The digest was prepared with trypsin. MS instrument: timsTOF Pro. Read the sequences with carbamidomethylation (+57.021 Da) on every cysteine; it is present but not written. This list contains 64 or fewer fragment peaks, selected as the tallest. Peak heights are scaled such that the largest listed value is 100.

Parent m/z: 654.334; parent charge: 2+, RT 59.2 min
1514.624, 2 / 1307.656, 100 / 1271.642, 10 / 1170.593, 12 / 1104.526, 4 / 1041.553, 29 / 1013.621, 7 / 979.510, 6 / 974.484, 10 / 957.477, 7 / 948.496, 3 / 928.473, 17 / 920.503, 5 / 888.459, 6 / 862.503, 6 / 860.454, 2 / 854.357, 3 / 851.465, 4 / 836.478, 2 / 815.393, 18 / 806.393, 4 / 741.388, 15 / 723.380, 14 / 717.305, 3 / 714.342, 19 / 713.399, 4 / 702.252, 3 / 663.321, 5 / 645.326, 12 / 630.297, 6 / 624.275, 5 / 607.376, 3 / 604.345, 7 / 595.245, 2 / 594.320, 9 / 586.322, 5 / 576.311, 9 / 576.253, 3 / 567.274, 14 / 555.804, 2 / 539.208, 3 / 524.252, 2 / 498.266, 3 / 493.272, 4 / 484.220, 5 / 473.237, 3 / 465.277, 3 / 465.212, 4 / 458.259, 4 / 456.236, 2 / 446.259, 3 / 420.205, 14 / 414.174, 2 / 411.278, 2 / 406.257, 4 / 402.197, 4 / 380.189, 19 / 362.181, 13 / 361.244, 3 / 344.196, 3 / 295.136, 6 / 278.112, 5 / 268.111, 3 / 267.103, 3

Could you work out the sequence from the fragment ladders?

The neutral mass of the precursor (m/z 654.334, 2+) is 1306.653 Da.

y ions: C-terminus first, starting mass water plus a proton (19.018):
y 420.205: +401.187 = a gap of unknown composition
y 567.274: +147.069 = F
y 714.342: +147.068 = F
y 815.393: +101.051 = T
y 928.473: +113.080 = L/I
y 1041.553: +113.080 = L/I
y 1170.593: +129.040 = E
From the last y ion to the intact peptide (MH+): 137.07 = H

b ladder (N-terminus first), start = proton (1.007):
b2 267.103: +266.096 = possibly E + H
b3 380.189: +113.086 = L/I
b4 493.272: +113.083 = L/I
b5 594.320: +101.048 = T
b6 741.388: +147.068 = F
b7 888.459: +147.071 = F
b9 1104.526: +216.067 = possibly D + T, or E + S
Whole peptide (MH+, less water) minus the last b ion: 185.12 = possibly G + K

From these steps alone: HELLTFF{216.067}{185.12}. Mass does not tell L from I, so L stands for either.

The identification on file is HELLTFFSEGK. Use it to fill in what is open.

Gap 216.067 -> SE (216.075)
Gap 185.12 -> GK (185.116)
The peptide's calculated mass is 1306.656 Da.

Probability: 0.99
Ions assigned:
* 267.103 = b2
* 362.181 = b3-H2O
* 380.189 = b3
* 402.197 = y4-H2O
* 420.205 = y4
* 465.277 = a4
* 493.272 = b4
* 567.274 = y5
* 576.311 = b5-H2O
* 594.320 = b5
* 645.326 = prec-H2O^2
* 714.342 = y6
* 723.380 = b6-H2O
* 741.388 = b6
* 815.393 = y7
* 860.454 = a7
* 888.459 = b7
* 928.473 = y8
* 957.477 = b8-H2O
* 1041.553 = y9
* 1104.526 = b9
* 1170.593 = y10
* 1307.656 = prec